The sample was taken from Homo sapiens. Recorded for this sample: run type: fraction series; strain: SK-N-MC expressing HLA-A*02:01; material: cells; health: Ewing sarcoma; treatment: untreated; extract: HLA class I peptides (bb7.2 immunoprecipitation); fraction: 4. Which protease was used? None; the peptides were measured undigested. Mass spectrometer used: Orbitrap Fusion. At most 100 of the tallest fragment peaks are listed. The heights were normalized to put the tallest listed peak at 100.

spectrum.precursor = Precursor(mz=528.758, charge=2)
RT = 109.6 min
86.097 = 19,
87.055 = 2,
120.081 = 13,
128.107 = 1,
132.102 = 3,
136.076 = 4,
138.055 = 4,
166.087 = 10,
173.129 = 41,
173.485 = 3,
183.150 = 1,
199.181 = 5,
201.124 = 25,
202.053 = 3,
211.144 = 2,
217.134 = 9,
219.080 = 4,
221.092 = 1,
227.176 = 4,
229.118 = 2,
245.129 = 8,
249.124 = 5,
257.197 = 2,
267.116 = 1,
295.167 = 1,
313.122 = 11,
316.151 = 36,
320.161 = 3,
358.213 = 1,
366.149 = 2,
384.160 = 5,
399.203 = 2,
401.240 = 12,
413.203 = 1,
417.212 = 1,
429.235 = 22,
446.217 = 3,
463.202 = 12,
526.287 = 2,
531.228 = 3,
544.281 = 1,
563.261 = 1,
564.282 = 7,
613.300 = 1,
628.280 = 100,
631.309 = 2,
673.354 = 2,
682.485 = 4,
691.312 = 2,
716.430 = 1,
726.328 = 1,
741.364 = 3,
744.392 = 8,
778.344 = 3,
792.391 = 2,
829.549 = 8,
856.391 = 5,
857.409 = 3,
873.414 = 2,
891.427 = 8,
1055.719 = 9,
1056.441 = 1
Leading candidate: SLDIPFAM(+15.99)F
Est. probability: 99%
Elemental formula: C50H73N9O14S
Bond coverage: 7 of 8
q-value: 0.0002
From protein: Autophagy-related protein 13 (ATG13, O75143)
Taxon: Homo sapiens
Order not fixed by the main ion series: S1-L2
Fragment ions: y5 = 628.280, a2 = 173.129, b3 = 316.151, b2 = 201.124, b4 = 429.235, imm(L/I) = 86.097, imm(F) = 120.081, int. PFAM(+15.99) = 463.202, a4 = 401.240, y2 = 313.122, y1 = 166.087, int. PF-CO = 217.134, b8 = 891.427, b7 = 744.392, int. PF = 245.129, y5-CH4SO = 564.282, y7 = 856.391, y3 = 384.160, y2-CH4SO = 249.124, int. AM(+15.99) = 219.080, y4 = 531.228, y3-CH4SO = 320.161, y6 = 741.364, b6 = 673.354, int. IP = 211.144, b5 = 526.287, y7-CH4SO = 792.391, int. LD = 229.118, b8-H2O = 873.414, y3-H2O = 366.149, int. IPF = 358.213, int. IP-CO = 183.150